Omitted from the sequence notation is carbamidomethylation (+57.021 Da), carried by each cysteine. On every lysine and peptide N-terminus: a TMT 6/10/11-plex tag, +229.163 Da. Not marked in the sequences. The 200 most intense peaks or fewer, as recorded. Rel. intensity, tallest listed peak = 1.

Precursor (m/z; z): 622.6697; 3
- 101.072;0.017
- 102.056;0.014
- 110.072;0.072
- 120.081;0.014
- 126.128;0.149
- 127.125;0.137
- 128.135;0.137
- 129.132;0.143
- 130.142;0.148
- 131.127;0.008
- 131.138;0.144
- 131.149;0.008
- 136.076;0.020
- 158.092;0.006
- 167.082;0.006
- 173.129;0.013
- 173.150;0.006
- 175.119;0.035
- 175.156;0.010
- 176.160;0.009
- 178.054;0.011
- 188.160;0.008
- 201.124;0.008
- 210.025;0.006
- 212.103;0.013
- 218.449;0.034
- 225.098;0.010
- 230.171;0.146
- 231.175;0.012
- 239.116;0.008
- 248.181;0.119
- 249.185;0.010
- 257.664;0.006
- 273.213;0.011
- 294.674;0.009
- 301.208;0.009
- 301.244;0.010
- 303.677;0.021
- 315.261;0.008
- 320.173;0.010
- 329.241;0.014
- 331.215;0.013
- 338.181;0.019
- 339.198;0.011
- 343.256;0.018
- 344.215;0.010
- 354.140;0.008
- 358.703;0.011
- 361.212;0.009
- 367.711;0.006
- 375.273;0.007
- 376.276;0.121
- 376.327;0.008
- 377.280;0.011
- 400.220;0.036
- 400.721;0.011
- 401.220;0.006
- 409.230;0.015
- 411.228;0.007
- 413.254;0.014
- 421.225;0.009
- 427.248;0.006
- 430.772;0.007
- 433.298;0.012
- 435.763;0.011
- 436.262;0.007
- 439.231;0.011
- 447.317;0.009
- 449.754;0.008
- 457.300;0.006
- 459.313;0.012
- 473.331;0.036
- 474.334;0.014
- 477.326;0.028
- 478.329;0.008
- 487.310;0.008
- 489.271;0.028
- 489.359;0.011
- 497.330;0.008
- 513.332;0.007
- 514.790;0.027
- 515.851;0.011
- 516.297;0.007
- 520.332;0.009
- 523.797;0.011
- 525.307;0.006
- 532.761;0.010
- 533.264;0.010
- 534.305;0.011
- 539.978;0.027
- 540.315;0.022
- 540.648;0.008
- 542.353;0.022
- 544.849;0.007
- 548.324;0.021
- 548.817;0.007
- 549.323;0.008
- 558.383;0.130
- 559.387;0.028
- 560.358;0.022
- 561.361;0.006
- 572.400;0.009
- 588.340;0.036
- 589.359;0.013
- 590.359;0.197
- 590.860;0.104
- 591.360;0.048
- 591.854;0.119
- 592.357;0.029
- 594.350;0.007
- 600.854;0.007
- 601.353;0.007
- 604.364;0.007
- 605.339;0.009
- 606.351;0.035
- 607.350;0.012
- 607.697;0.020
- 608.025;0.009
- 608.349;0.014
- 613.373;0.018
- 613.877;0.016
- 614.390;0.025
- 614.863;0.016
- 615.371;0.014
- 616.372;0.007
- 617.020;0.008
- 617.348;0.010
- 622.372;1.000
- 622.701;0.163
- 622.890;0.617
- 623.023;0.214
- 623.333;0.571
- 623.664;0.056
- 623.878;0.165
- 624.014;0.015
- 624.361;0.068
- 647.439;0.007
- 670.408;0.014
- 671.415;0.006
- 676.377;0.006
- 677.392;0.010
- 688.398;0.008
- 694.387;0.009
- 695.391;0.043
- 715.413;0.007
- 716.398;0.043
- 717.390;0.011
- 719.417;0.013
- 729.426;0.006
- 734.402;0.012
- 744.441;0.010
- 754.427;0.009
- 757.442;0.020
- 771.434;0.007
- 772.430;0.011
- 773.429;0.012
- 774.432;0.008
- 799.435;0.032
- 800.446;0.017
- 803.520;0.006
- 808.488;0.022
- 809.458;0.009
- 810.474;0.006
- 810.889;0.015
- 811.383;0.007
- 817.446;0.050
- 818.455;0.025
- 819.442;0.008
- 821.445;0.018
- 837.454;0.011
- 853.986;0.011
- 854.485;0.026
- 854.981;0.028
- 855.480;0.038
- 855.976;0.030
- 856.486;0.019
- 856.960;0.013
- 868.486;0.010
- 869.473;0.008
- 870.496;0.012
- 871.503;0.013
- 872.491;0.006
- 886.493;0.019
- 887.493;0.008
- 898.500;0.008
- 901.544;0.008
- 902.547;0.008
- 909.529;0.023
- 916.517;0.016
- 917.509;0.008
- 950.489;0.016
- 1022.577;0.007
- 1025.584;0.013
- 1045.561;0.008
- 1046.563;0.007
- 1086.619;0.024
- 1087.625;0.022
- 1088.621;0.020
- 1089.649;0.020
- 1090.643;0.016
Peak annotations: none
Assignment: unassigned
Neutral mass: 1864.987 Da

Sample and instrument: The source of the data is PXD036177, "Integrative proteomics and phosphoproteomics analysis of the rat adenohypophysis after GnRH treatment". The sample under study is from Rattus norvegicus. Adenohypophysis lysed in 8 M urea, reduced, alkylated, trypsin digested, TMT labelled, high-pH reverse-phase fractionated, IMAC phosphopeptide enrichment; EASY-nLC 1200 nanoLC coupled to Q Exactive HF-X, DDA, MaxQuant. Sample conditions: material: adenohypophysis; multiplexed conditions: negative control and GnRH (gonadorelin) treated. Proteins were subjected to digestion with trypsin. Frag. method: HCD.